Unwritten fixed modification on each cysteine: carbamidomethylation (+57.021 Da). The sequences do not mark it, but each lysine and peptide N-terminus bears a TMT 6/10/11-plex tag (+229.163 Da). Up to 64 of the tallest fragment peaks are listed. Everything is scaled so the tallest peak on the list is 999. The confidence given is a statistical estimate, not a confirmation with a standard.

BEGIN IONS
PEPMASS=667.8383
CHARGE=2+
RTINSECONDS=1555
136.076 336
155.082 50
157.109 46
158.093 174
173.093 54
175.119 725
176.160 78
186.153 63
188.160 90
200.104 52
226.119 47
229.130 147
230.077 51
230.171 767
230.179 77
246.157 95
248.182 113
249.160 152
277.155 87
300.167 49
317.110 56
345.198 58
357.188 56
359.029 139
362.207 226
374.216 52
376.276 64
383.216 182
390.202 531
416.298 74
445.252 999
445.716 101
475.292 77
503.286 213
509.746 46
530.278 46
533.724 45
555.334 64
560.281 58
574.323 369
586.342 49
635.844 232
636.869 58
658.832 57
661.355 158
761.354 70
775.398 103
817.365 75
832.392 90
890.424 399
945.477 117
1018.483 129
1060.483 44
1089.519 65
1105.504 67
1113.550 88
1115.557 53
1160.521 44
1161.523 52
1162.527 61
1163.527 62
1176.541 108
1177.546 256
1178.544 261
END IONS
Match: CIASNDAGAAR
How sure: 99%
Mods: only the fixed ones; Monoisotopic mass: 1333.6611 Da; Precursor error: +0.7 ppm; Bonds covered: 10 of 10; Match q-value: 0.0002; Source protein: Junctional adhesion molecule C (Jam3, Q9D8B7); Residues: 219-229; Observed mass: 1333.662 Da; Termini: one end was not made by the enzyme
Ions assigned:
175.12: y1 +R
246.16: y2 +A
374.22: y4 +GA
445.25: y5 +A
560.28: y6 +D
761.35: y8 +SN
832.39: y9 +A
945.48: y10 +I
390.20: b1 +C
503.29: b2 +I
574.32: b3 +A
661.36: b4 +S
775.40: b5 +N
890.42: b6 +D
1018.48: b8 +AG
1089.52: b9 +A
157.11: y1-H2O
158.09: y1-NH3
229.13: y2-NH3
300.17: y3-NH3
357.19: y4-NH3
362.21: a1
475.29: a2
658.83: prec-H2O++
200.10: internal-AGA
230.08: internal-ND
317.11: internal-SND
230.17: intact tag

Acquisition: The sample comes from Mus musculus. Recorded for this sample: material: spinal cord, Triton X-100 insoluble fraction; extract: 0.5% Triton X-100 insoluble fraction. Proteins were cut into peptides with trypsin. Source instrument: Orbitrap Fusion Lumos.